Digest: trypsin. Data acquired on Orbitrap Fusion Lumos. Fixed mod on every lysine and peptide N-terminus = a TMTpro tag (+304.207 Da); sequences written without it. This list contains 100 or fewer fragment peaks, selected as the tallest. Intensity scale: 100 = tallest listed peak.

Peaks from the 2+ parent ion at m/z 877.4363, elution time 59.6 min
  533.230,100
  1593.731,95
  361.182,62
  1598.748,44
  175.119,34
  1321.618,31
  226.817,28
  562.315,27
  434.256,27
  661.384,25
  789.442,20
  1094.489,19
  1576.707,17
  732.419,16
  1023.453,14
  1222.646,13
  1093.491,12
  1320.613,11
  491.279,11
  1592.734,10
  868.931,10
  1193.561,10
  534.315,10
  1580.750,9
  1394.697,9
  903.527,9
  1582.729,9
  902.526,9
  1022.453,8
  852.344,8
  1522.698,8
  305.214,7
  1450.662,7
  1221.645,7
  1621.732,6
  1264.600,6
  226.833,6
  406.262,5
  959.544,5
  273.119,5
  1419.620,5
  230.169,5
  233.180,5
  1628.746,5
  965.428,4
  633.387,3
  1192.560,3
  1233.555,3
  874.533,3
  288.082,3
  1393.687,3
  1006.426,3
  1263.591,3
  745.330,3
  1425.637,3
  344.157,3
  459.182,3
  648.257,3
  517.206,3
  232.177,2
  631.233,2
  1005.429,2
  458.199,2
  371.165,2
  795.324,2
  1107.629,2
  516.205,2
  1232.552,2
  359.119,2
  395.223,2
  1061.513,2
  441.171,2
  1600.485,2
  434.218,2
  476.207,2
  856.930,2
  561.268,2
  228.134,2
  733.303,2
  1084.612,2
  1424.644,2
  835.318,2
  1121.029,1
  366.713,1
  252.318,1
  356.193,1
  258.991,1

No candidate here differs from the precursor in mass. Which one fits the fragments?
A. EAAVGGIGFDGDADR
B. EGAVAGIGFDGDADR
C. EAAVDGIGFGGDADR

The peptide is EGAVAGIGFDGDADR (B). Looking at matched b and y ions, we get 17 for A, 23 for B and 8 for C.

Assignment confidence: 99%
Ion assignments:
m/z 175.119: y1
m/z 228.134: int. GAV
m/z 273.119: y2-17
m/z 288.082: int. DGD
m/z 305.214: tag ion
m/z 344.157: y3-17
m/z 359.119: int. DGDA
m/z 361.182: y3
m/z 406.262: a1
m/z 434.256: b1
m/z 458.199: y4-18
m/z 459.182: y4-17
m/z 476.207: y4
m/z 491.279: b2
m/z 516.205: y5-17
m/z 533.230: y5
m/z 534.315: a3
m/z 562.315: b3
m/z 631.233: y6-17
m/z 633.387: a4
m/z 648.257: y6
m/z 661.384: b4
m/z 732.419: b5
m/z 789.442: b6
m/z 795.324: y7
m/z 835.318: y8-17
m/z 852.344: y8
m/z 868.931: precursor-17(2+)
m/z 874.533: a7
m/z 902.526: b7
m/z 903.527: b7 M+1
m/z 959.544: b8
m/z 965.428: y9
m/z 1005.429: y10-17
m/z 1006.426: y10-17 M+1
m/z 1022.453: y10
m/z 1093.491: y11
m/z 1192.560: y12
m/z 1221.645: b10
m/z 1263.591: y13
m/z 1320.613: y14
m/z 1393.687: b12